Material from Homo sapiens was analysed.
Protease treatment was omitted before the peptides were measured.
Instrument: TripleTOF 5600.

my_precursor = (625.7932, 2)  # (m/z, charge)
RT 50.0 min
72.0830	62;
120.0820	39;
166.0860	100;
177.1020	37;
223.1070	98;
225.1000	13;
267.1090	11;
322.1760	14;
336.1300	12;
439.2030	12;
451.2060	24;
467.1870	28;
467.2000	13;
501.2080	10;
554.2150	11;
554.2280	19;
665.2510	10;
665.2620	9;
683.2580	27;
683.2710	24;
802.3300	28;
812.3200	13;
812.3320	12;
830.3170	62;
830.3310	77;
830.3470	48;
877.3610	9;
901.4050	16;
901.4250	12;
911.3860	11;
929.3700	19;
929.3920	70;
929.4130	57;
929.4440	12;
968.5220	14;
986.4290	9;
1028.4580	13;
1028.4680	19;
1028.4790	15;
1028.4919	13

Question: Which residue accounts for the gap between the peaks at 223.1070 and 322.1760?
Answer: Observed difference: 99.0690. Matching residue: valine (V). Residue mass: 99.0684.

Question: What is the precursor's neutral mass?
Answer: 1249.572 Da, from (m/z − 1.00728) × 2.

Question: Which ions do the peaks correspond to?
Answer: 72.0830 is V immonium, 120.0820 is F immonium, 166.0860 is y1, 223.1070 is y2, 267.1090 is int EH, 322.1760 is y3, 467.1870 is b4, 501.2080 is int HSEF, 554.2150 is b5, 665.2510 is b6-H2O, 683.2580 is b6, 802.3300 is a7, 812.3200 is b7-H2O, 830.3310 is b7, 901.4050 is a8, 911.3860 is b8-H2O, 929.3920 is b8, 1028.4680 is b9

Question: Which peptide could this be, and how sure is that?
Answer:
1. AEEHSEFVVGF | high, 99%